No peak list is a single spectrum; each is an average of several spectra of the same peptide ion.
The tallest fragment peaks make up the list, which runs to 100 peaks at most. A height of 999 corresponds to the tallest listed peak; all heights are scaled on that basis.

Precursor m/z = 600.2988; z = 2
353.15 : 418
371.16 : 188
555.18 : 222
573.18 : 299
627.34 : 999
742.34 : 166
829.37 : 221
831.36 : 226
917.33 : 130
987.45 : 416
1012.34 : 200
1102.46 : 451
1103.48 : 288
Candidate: PDASSDPIAAQK
Est. probability: 90%
Modified residues: none
Molecular formula: C50H82N14O20
Bond coverage: 5 of 11
From protein: UDP-N-acetylmuramoyl-L-alanyl-D-glutamate--2,6-diaminopimelate ligase MurE homolog, chloroplastic (MURE, K7WCC7)
Residues: 381-392
Labelled peaks: 353.15 (b4-18) | 371.16 (b4) | 555.18 (b6-18) | 573.18 (b6) | 627.34 (y6) | 742.34 (y7) | 829.37 (y8) | 987.45 (y10) | 1102.46 (y11) | 1103.48 (y11 isotope)

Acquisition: The biological material was derived from Zea mays. Precursor fragmentation: HCD. Expect fragment mass errors of up to 0.5 m/z.